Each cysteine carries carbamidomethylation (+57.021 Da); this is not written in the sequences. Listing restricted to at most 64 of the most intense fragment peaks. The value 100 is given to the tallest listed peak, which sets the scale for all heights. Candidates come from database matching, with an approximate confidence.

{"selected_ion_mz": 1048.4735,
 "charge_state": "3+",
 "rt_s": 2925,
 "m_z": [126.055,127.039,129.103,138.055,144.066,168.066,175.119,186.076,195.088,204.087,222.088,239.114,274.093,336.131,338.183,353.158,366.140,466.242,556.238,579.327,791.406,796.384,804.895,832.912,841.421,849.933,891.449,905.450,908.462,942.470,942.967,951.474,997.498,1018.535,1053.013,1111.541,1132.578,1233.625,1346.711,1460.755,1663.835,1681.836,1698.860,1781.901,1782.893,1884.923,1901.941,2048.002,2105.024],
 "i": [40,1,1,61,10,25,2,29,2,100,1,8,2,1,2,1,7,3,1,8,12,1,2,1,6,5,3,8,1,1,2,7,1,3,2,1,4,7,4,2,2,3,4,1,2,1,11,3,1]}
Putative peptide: THN[+1444.5339]LTNLNPDLQYR, probability 90%
Intensity explained: 81% | Cleavages seen: 11 of 13 | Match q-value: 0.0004 | Precursor neutral mass: 3142.399 Da | Residues the ladder does not order: T1-H2, P9-D10
Assignments: HexNAc fragment oxonium = 138.055; HexNAc fragment oxonium = 144.066; HexNAc-2H2O oxonium = 168.066; y1 = 175.119; HexNAc-H2O oxonium = 186.076; HexNAc oxonium = 204.087; b2 = 239.114; b3-NH3 = 336.131; y2 = 338.183; b3 = 353.158; HexHexNAc oxonium = 366.140; b4 = 466.242; y4 = 579.327; y6 = 791.406; Y0 2+ = 849.933; y7 = 905.450; b8 = 908.462; Y1 2+ = 951.474; y8 = 1018.535; Y2 2+ = 1053.013; y9 = 1132.578; b11 = 1233.625; y11 = 1346.711; y12 = 1460.755; Y0 = 1698.860; Y1 = 1901.941; Y1+Fuc = 2048.002; Y2 = 2105.024

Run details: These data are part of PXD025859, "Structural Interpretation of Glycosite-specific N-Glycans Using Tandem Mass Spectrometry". Sample conditions: organism: Mus musculus; material: brain; treatment: untreated; extract: MAX glycopeptide enrichment. Peptides were produced with trypsin as the protease. For these measurements the instrument was Orbitrap Fusion Lumos and fragmentation was done by HCD.